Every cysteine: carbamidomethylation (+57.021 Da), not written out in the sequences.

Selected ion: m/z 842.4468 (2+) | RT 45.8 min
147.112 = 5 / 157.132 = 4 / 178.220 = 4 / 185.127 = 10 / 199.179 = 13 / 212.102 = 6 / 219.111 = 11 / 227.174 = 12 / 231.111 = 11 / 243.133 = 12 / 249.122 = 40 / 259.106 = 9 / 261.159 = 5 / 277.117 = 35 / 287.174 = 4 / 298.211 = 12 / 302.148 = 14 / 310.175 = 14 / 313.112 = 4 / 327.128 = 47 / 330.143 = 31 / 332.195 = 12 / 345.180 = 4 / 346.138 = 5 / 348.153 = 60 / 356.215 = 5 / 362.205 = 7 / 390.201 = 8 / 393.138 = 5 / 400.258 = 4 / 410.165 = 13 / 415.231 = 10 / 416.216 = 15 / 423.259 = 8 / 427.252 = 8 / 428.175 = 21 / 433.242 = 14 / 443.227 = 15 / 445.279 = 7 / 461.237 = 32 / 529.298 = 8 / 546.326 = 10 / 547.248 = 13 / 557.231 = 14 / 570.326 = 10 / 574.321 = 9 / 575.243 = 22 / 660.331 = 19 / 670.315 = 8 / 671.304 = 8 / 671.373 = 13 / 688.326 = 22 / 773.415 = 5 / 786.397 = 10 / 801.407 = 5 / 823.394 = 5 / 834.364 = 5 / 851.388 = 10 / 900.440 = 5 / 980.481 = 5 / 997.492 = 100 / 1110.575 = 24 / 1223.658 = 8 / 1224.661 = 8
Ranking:
1. EFALLIPNDTFLYK - very strong
Modifications: none
Error: -7.7 ppm
Cleavages seen: 12 of 13
Source protein: Uncharacterized protein (Fjoh_4367, A5FBP1)
Location: 224-237
Organism: Flavobacterium johnsoniae
Observed mass: 1682.879 Da
Order not shown by the fragments: E1-F2
Annotation:
147.112 = 5 y1 / 157.132 = 4 internal AL-CO / 178.220 = 4 ? / 185.127 = 10 internal AL / 199.179 = 13 internal LL-CO / 212.102 = 6 internal PN / 219.111 = 11 internal FA / 227.174 = 12 internal LL / 231.111 = 11 ? / 243.133 = 12 ? / 249.122 = 40 a2 / 259.106 = 9 b2-H2O / 261.159 = 5 internal FL / 277.117 = 35 b2 / 287.174 = 4 ? / 298.211 = 12 internal ALL / 302.148 = 14 ? / 310.175 = 14 y2 / 313.112 = 4 ? / 327.128 = 47 internal PND / 330.143 = 31 b3-H2O / 332.195 = 12 internal FAL / 345.180 = 4 ? / 346.138 = 5 ? / 348.153 = 60 b3 / 356.215 = 5 ? / 362.205 = 7 internal TFL / 390.201 = 8 ? / 393.138 = 5 ? / 400.258 = 4 ? / 410.165 = 13 ? / 415.231 = 10 ? / 416.216 = 15 ? / 423.259 = 8 y3 / 427.252 = 8 ? / 428.175 = 21 internal PNDT / 433.242 = 14 a4 / 443.227 = 15 b4-H2O / 445.279 = 7 internal FALL / 461.237 = 32 b4 / 529.298 = 8 ? / 546.326 = 10 a5 / 547.248 = 13 ? / 557.231 = 14 ? / 570.326 = 10 y4 / 574.321 = 9 b5 / 575.243 = 22 internal PNDTF / 660.331 = 19 ? / 670.315 = 8 ? / 671.304 = 8 ? / 671.373 = 13 y5 / 688.326 = 22 internal PNDTFL / 773.415 = 5 ? / 786.397 = 10 y6 / 801.407 = 5 ? / 823.394 = 5 ? / 834.364 = 5 ? / 851.388 = 10 ? / 900.440 = 5 y7 / 980.481 = 5 ? / 997.492 = 100 y8 / 1110.575 = 24 y9 / 1223.658 = 8 y10 / 1224.661 = 8 y10 13C

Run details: Sampled organism(s): Flavobacterium johnsoniae UW101. Sample details: strain: UW101; material: soluble fraction; extract: SDS-PAGE gel bands, trypsin digest. Proteins were cut into peptides with trypsin. Instrument: Orbitrap Fusion Lumos.